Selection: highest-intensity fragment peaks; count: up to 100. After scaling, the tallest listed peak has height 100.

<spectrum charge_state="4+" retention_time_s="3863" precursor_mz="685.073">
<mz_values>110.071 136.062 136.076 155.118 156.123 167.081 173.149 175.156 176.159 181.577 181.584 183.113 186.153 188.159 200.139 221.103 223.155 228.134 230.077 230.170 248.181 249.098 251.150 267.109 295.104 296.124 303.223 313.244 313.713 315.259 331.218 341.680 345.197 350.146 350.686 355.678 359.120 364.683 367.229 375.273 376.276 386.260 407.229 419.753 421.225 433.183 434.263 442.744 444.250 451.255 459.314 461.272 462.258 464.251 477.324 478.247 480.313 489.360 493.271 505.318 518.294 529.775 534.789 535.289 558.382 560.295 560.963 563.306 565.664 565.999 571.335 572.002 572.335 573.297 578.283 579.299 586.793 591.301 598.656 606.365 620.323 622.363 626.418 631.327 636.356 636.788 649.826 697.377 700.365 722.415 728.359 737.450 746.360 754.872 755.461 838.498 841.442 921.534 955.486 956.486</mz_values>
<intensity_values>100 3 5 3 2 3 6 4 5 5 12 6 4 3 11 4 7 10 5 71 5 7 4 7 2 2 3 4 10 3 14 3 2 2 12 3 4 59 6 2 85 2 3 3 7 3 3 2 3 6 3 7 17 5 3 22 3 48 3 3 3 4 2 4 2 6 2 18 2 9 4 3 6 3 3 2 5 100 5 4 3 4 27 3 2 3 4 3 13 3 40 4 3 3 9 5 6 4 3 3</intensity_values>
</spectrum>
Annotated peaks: 376.276 (y1 +K(tmt)), 489.360 (y2 +I), 626.418 (y3 +H), 313.713 (y3²⁺), 755.461 (y4 +E), 331.218 (b1 +(tmt)-T), 462.258 (b2 +M), 591.301 (b3 +E), 728.359 (b4 +H), 364.683 (b4²⁺), 841.442 (b5 +I), 421.225 (b5²⁺), 955.486 (b6 +N), 478.247 (b6²⁺), 534.789 (b7²⁺ +I), 737.450 (y4-H2O), 838.498 (y5-CH4SO), 442.744 (y5-H2O²⁺), 493.271 (y6-H3PO4²⁺), 444.250 (b2-H2O), 355.678 (b4-H2O²⁺), 303.223 (a1), 434.263 (a2), 563.306 (a3), 700.365 (a4), 200.139 (IN-CO internal), 223.155 (HI-CO internal), 228.134 (IN internal), 230.077 (ND internal), 249.098 (EH-H2O internal), 251.150 (HI internal), 267.109 (EH internal), 359.120 (NDE internal), 110.071 (imm. H), 230.170 (cleaved tag), 956.486 (b6 iso1)
Candidates:
#1 (tmt)-TMEHININDENNT(ph)M(ox)EHIK(tmt) (confidence 0.98)
PTMs: a TMT 6/10/11-plex tag on the N-terminus, phosphorylation on T13, oxidation on M14 and a TMT 6/10/11-plex tag on K18
Calculated monoisotopic mass: 2736.2654 Da
Backbone bonds with an ion: 11 of 17
Order taken from the database: N8-M14

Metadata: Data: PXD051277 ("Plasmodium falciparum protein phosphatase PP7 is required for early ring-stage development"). The analysed material came from Plasmodium falciparum 3D7. Sample conditions: strain: 3D7 DiCre PP7-HA:loxP; material: schizonts (saponin-lysed parasite pellet); medium: RPMI 1640 with Albumax II in human erythrocytes; extract: SMOAC phosphopeptide enrichment, basic reversed-phase fractionation; tmt channels: vehicle (DMSO) vs rapamycin-induced PP7 disruption, 5 each; fraction: fraction 4. Proteins were digested with trypsin. Setup: Orbitrap Eclipse, HCD.